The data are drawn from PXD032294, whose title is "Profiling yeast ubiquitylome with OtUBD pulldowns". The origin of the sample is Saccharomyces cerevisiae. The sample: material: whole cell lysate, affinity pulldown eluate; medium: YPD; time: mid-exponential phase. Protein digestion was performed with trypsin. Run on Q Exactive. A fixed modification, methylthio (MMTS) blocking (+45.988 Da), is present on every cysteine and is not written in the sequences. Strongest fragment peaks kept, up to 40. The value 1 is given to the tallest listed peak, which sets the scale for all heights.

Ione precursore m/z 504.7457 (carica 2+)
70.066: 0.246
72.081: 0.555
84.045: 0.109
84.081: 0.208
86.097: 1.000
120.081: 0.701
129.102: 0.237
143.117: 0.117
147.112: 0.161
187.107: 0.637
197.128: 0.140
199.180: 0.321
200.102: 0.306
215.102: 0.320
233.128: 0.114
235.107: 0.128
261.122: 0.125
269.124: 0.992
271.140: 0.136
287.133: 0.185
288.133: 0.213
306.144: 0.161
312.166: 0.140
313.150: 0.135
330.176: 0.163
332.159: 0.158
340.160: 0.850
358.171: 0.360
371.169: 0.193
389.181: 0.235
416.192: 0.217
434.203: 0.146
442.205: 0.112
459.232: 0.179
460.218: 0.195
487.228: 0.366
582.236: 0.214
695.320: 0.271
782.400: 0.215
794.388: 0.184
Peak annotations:
147.112  y1
582.236  y5
695.320  y6
794.388  y7
215.102  b2
129.102  y1-H2O
389.181  y7-NH3++
187.107  a2
269.124  internal AQS-H2O
287.133  internal AQS
72.081  immonium V
84.045  immonium Q-NH3
84.081  immonium K-NH3
86.097  immonium L/I
Shortlist:
- DVVLAQSCK, confident
Modifications: only the fixed ones
Molecular formula: C41H73N11O14S2
Calculated mass: 1007.4780 Da
Error: -1.1 ppm
Intensity explained: 46%
Cleavages seen: 4 of 8
Order taken from the database: D1-V2, A5-C8